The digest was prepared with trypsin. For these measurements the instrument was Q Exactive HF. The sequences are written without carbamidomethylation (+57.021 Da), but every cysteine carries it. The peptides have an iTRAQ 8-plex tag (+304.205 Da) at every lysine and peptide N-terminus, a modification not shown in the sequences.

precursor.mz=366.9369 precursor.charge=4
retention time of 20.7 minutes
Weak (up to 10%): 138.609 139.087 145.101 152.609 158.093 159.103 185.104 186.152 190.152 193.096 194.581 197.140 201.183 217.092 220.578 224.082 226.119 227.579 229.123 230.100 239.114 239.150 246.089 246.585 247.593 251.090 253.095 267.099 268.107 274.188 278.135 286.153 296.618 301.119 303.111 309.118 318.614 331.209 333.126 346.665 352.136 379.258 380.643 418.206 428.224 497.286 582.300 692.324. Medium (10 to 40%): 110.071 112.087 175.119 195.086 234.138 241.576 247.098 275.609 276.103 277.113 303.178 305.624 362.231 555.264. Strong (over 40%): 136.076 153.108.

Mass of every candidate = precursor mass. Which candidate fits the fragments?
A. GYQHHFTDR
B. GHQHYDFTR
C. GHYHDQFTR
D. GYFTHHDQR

D - GYFTHHDQR. b and y ion matches: 2 for A, 2 for B, 2 for C and 8 for D.

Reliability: firm
Peak labels: 136.076 is immonium Y, 303.178 is y2, 110.071 is immonium H, 362.231 is b1, 175.119 is y1, 112.087 is immonium R-NH3, 555.264 is y4, 158.093 is y1-NH3, 418.206 is y3, 278.135 is y4^2+, 346.665 is y5^2+, 692.324 is y5, 286.153 is y2-NH3